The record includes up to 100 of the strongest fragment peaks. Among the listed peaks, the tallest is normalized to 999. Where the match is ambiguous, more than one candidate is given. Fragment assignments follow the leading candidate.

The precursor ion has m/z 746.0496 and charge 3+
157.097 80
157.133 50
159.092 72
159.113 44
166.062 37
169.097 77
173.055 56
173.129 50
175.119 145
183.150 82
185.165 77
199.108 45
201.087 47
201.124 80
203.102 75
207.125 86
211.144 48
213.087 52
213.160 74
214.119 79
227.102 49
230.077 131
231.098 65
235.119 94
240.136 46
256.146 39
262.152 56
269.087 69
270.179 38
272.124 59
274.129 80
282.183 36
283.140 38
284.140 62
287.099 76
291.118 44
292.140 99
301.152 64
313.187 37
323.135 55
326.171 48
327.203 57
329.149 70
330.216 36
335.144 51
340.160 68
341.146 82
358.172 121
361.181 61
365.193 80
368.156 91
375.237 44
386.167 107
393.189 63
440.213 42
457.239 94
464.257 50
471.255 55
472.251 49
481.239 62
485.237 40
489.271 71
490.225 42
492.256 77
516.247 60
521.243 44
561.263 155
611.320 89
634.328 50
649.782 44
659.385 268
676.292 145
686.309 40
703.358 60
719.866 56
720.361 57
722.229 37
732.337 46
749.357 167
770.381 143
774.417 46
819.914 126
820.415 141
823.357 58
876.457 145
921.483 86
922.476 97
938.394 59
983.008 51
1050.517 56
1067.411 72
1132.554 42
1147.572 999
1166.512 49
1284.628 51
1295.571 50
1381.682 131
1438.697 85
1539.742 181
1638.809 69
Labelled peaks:
157.097: b2+
173.055: GD internal
173.129: VT-CO internal
175.119: y1+
185.165: VI-CO internal
199.108: PE-CO internal
201.124: VT internal
207.125: PH-CO internal
213.160: VI internal
214.119: VN internal
227.102: PE internal
230.077: GDG internal
235.119: PH internal
262.152: y2+
270.179: GVI internal
272.124: b3+
287.099: GDGG internal
292.140: GPH internal
301.152: a4+
327.203: VNL internal
329.149: b4+
358.172: a5+
368.156: b5-H2O+
375.237: y3+
386.167: b5+
393.189: TGPH internal
457.239: a6+
472.251: y4-NH3+
485.237: b6+
489.271: y4+
659.385: y6+
719.866: y13++
720.361: y13++ isotope
770.381: y14++
774.417: y7+
819.914: y15++
820.415: y15++ isotope
876.457: y16++
921.483: y8+
983.008: y19++
1050.517: y9+
1147.572: y10+
1284.628: y11+
1381.682: y12+
1438.697: y13+
1539.742: y14+
1638.809: y15+
Sequence: VGDGGVIVTGPHPEFDAVNLSR
Probability: 0.99
Formula: C98H154N28O32 | Monoisotopic mass: 2235.1284 Da | Bonds covered: 19 of 21 | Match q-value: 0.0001 | Taxon: Madurella mycetomatis | Order not shown by the fragments: V1-G2, A17-V18

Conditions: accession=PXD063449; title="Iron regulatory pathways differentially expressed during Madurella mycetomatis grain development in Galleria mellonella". Organism(s): Madurella mycetomatis. Sample conditions: strain: MM55; material: mycelia; treatment: iron limitation; time: 7 days; medium: iron-deplete yeast nitrogen base with glucose and glutamine, pH 6.5; extract: SDS lysate, FASP tryptic digest. Digestion enzyme: trypsin. Fragmentation: HCD; instrument: Q Exactive.